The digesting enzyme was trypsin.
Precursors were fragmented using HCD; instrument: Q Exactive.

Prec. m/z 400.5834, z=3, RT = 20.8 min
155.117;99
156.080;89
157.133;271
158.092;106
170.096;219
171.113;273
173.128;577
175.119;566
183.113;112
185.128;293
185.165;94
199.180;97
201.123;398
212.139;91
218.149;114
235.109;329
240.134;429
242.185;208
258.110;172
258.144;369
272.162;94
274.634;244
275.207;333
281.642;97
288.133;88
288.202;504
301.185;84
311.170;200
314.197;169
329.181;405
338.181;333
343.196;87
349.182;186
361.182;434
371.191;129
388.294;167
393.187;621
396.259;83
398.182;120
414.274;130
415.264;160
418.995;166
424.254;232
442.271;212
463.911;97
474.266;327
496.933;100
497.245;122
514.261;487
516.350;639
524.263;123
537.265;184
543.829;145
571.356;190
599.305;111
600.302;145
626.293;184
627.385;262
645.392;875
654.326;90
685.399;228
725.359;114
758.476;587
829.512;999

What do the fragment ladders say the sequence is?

In neutral form, the 3+ precursor at m/z 400.5834 has a mass of 1198.728 Da.

y series, C-terminal end first, starting from the mass of water plus a proton (19.018):
y2 275.207: +256.189 = perhaps K + K
y3 388.294: +113.087 = L/I
y? 516.350: +128.056 = maybe Q, or A + G; order not shown
y? 645.392: +129.042 = E
y? 758.476: +113.084 = L/I
y? 829.512: +71.036 = A
The last y ion falls 370.22 short of MH+, which corresponds to unidentified residues

b series, reading in from the N-terminus, initial value a proton (1.007):
b2 171.113: +170.106 = maybe A + V, or G + L/I; order not shown
b3 258.144: +87.031 = S
b5 442.271: +184.127 = maybe A + L/I; order not shown

b 258.144 plus y 829.512 differs from the neutral mass plus two protons by 113.09 = L/I

That gives {170.106}SLALE{128.056}L{256.189}; these steps do not settle the rest. L is written for L/I.

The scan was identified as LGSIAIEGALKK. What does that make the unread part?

170.106: LG, 170.106 by calculation
128.056: GA, 128.059 by calculation
256.189: KK, 256.190 by calculation
Peptide mass: 1198.729 Da (calculated).

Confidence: 99%
Annotation: b2 at 171.113, b3-18 at 240.134, internal EGA at 258.110, b3 at 258.144, internal SIA at 272.162, y2 at 275.207, y6-18^2 at 314.197, internal GSIA at 329.181, internal AIEG at 371.191, y3 at 388.294, a5 at 414.274, y8^2 at 415.264, b5-18 at 424.254, b5 at 442.271, y5 at 516.350, y11^2 at 543.829, y6-18 at 627.385, y6 at 645.392, y7 at 758.476, y8 at 829.512